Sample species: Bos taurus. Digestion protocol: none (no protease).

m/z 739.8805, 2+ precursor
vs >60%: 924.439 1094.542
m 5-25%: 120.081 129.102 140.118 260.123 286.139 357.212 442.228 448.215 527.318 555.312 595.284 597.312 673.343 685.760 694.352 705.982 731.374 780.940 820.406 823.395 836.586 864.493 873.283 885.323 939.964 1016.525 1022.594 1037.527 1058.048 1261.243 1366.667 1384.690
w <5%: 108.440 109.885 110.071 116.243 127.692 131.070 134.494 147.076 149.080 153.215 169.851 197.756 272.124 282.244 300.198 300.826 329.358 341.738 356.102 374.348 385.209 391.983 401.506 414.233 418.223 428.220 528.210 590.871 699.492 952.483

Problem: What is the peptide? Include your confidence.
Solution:
- LGDVGITEVFSDRA [almost certain, 99%]

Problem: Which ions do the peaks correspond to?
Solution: 120.081 imm(F); 272.124 internal GDV; 286.139 b3+; 357.212 a4+; 385.209 b4+; 414.233 a5+; 442.228 b5+; 448.215 y4+; 527.318 a6+; 555.312 b6+; 595.284 y5+; 597.312 y11++; 694.352 y6+; 823.395 y7+; 924.439 y8+; 1037.527 y9+; 1094.542 y10+